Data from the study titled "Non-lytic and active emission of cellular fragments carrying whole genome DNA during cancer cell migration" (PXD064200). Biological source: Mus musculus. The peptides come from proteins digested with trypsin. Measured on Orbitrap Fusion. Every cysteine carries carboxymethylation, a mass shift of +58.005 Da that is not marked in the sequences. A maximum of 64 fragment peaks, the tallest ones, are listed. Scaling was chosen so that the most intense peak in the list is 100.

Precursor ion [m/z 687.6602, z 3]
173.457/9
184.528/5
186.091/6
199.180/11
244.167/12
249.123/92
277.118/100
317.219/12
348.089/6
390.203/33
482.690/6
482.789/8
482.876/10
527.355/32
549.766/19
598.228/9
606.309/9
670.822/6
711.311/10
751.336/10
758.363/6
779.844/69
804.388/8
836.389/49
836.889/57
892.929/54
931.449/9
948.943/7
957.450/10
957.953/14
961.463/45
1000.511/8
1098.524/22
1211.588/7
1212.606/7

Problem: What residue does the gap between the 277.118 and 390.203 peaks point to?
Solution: The separation is 113.085, consistent with leucine or isoleucine (L/I) at residue mass 113.084.

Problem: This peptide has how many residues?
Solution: Number of residues: 18.

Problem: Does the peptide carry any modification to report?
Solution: No, none to report.

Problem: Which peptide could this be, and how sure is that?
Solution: FELLGCELHGCSEPLGLK (confidence 99%)

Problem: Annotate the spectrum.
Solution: 317.219 (y3), 527.355 (y5), 961.463 (y9), 1098.524 (y10), 549.766 (y10++), 606.309 (y11++), 670.822 (y12++), 751.336 (y13++), 779.844 (y14++), 836.389 (y15++), 892.929 (y16++), 957.450 (y17++), 277.118 (b2), 390.203 (b3), 249.123 (a2), 836.889 (y15++ M+1), 957.953 (y17++ M+1)

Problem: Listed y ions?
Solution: y3, y5, y9, y10, y11, y12, y13, y14, y15, y16 and y17.

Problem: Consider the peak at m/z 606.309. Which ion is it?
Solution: Assignment for m/z 606.309: y11++, i.e. the last 11 residues (LHGCSEPLGLK), charge 2+.

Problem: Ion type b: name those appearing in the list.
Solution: b2 and b3.